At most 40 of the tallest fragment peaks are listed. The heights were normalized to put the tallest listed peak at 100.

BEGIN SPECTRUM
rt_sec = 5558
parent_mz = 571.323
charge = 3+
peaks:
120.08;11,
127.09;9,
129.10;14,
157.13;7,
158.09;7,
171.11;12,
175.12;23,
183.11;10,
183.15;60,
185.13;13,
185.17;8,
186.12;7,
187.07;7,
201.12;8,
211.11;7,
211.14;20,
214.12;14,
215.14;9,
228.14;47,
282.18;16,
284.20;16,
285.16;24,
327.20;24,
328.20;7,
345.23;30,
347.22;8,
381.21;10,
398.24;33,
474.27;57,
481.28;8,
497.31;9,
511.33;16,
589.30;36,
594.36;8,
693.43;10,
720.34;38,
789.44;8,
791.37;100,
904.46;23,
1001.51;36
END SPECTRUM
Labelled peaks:
m/z 175.12: y1
m/z 345.23: y3
m/z 474.27: y4
m/z 589.30: y5
m/z 720.34: y6
m/z 791.37: y7
m/z 904.46: y8
m/z 1001.51: y9
m/z 228.14: b2
m/z 327.20: b3
m/z 398.24: b4
m/z 511.33: b5
m/z 158.09: y1-NH3
m/z 328.20: y3-NH3
m/z 211.11: b2-NH3
m/z 381.21: b4-NH3
m/z 693.43: b7-H2O
m/z 157.13: int. AL-CO
m/z 171.11: int. VA
m/z 183.11: int. VT-H2O
m/z 183.15: int. PI-CO
m/z 185.13: int. AL
m/z 186.12: int. NV-CO
m/z 187.07: int. EG
m/z 201.12: int. VT
m/z 211.14: int. PI
m/z 214.12: int. NV
m/z 282.18: int. PIA
m/z 284.20: int. VAL
m/z 285.16: int. NVA
Proposed peptides:
- INVALVTPIAMDEGLR (99%)
Mods: none
Theoretical neutral mass: 1710.9338 Da
Residues whose order the peaks leave open: I1-N2, V6-T7, G14-L15

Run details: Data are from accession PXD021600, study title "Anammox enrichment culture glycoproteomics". Species listed for the study: Candidatus Kuenenia stuttgartensis and Candidatus Brocadia sapporoensis. Bead-beating lysis, TCA precipitation, reduction/alkylation, trypsin digestion, HLB desalting, optional ZIC glycopeptide enrichment or in-gel digestion; nanoLC C18 on Q Exactive Plus, DDA top10 (MS2 17K or 140K resolution). Recorded for this sample: material: enrichment culture biomass. Peptides were generated by digestion with trypsin. These are HCD spectra.